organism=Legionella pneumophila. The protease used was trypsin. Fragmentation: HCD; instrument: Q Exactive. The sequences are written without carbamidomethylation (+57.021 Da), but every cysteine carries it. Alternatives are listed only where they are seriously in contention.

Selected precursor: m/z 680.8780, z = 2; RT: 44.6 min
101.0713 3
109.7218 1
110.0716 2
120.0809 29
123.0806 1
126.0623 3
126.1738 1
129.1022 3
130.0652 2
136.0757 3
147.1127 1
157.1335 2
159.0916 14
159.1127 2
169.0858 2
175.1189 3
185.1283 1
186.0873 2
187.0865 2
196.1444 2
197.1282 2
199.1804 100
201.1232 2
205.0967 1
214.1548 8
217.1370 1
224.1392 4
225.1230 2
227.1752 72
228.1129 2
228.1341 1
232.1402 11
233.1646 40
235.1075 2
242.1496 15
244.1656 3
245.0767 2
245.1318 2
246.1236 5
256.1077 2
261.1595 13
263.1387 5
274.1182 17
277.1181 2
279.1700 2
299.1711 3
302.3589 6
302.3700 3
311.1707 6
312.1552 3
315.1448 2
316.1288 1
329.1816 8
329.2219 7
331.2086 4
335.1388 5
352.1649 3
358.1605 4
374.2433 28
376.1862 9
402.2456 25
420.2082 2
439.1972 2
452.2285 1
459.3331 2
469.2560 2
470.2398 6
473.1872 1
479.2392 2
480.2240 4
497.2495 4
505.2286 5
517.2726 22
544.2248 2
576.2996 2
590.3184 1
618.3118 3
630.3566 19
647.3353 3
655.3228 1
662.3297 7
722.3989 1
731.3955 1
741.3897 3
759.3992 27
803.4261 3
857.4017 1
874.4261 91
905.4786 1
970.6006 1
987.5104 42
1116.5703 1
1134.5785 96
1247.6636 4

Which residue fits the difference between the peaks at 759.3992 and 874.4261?
Spacing 115.0269 -> aspartate (D), residue mass 115.0269.

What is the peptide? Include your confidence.
  IIFIDEIDAVGR [secure, 99%]

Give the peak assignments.
175.12	y1
232.14	y2
331.21	y3
402.25	y4
517.27	y5
630.36	y6
759.40	y7
874.43	y8
987.51	y9
1134.58	y10
1247.66	y11
227.18	b2
374.24	b3
731.40	b6
741.39	y7-H2O
857.40	y8-NH3
1116.57	y10-H2O
199.18	a2
228.13	int. AVG
233.16	int. IF-CO
245.08	int. DE
261.16	int. IF
358.16	int. IDE
376.19	int. FID
473.19	int. DEID
505.23	int. FIDE
120.08	imm F